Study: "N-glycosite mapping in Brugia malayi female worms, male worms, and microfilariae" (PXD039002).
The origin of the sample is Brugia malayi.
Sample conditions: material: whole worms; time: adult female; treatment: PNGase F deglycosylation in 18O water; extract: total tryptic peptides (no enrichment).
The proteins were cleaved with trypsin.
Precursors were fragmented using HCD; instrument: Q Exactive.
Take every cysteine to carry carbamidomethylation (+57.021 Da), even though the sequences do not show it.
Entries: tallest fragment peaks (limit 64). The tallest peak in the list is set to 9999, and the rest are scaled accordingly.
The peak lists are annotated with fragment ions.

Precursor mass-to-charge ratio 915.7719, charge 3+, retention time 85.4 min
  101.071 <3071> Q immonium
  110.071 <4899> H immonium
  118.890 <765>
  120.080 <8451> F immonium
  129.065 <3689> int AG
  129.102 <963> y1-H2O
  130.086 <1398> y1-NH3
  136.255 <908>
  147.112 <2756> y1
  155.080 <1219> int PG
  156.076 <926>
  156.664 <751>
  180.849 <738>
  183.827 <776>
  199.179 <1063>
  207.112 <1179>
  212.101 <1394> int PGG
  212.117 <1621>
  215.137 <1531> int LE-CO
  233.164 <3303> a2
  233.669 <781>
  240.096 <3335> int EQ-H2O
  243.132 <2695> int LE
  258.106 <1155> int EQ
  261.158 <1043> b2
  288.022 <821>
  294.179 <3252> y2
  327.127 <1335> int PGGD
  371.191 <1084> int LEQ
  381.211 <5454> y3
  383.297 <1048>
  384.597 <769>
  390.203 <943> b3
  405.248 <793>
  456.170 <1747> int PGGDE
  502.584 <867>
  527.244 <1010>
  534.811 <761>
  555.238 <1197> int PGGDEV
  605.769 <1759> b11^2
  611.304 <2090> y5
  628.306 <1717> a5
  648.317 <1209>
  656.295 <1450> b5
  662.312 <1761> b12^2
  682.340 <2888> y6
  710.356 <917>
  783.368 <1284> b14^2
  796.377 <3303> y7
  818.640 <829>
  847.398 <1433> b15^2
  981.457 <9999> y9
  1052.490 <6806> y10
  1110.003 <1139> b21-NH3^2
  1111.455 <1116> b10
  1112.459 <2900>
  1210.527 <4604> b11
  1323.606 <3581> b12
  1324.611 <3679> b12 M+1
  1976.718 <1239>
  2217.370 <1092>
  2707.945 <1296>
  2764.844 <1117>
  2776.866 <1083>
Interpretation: FLEEHPGGDEVLLEQAGQNATESFK
Conf.: 99%
Modifications: none; Chemical formula: C120H181N31O43; Calculated monoisotopic mass: 2744.2930 Da; Explained intensity: 79%; Bond coverage: 15 of 24; Neutral mass: 2744.294 Da